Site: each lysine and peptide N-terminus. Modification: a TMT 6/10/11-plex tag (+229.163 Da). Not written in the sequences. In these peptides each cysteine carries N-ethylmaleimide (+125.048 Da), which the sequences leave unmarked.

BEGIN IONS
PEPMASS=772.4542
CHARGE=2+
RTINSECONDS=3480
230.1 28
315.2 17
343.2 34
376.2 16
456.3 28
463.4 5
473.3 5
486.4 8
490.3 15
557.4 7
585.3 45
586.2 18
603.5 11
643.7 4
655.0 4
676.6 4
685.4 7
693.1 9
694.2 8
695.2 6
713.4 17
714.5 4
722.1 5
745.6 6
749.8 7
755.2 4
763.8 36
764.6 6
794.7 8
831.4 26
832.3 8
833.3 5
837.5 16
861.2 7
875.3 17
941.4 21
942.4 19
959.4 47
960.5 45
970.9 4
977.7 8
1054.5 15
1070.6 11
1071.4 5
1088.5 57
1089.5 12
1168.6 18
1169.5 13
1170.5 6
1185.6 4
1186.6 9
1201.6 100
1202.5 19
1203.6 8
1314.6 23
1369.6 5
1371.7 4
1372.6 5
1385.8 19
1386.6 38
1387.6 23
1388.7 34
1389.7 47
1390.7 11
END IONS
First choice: IIEQCLNK
Assignment confidence: very high
Chemical formula: C63[13C]8H120N14[15N]2O19S | Cleavages seen: 7 of 7 | Protein match: NADH dehydrogenase [ubiquinone] iron-sulfur protein 2, mitochondrial (Ndufs2, Q91WD5) | Protein's organism: Mus musculus | Neutral mass: 1542.894 Da | Residues the ladder does not order: none
Explained peaks: y1 +K = 376.2, y2 +N = 490.3, y3 +L = 603.5, y4 +C = 831.4, y5 +Q = 959.4, y6 +E = 1088.5, y7 +I = 1201.6, b1 +I = 343.2, b2 +I = 456.3, b3 +E = 585.3, b4 +Q = 713.4, b5 +C = 941.4, b6 +L = 1054.5, b7 +N = 1168.6, y2-17 = 473.3, y6-18 = 1070.6, a1 = 315.2, a3 = 557.4, a4 = 685.4, precursor-18^2 = 763.8, b3+i = 586.2, b4+i = 714.5, y4+i = 832.3, y6+i = 1089.5, b7+i = 1169.5, y7+i = 1202.5

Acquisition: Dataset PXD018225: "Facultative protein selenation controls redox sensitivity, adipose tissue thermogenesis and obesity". organism=Mus musculus. The sample was digested using trypsin. Mass spectrometer LTQ Orbitrap Velos, fragmentation CID. MS2 resolution: low (0.5 m/z tolerance).